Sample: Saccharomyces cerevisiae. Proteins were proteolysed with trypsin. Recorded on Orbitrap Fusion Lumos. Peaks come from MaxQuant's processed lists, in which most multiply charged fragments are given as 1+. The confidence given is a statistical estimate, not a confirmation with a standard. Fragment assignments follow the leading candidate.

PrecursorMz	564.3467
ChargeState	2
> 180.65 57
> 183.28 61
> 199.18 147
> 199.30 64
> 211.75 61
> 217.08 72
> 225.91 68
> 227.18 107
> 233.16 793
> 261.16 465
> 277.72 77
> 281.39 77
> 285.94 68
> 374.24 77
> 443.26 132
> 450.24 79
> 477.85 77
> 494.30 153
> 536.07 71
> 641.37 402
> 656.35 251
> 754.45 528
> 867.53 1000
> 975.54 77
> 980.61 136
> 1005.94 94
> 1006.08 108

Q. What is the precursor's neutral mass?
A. The value is 1126.679 Da, the product of (m/z − 1.00728) and 2.

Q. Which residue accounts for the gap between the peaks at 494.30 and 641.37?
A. The interval measures 147.07 and matches phenylalanine (F), residue mass 147.07.

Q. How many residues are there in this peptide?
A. 9 residues.

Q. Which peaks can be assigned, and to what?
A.
- 199.18: internal-LL-CO
- 227.18: internal-LL
- 233.16: a(2)
- 261.16: b(2)
- 374.24: b(3)
- 494.30: y(4)
- 641.37: y(5)
- 754.45: y(6)
- 867.53: y(7)
- 980.61: y(8)

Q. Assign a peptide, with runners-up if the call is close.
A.
1. FLLLFSFLK | 0.99

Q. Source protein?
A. ATP-dependent RNA helicase HAS1 (HAS1, Q03532), residues 277 to 285.

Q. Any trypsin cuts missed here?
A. Missed sites: 0.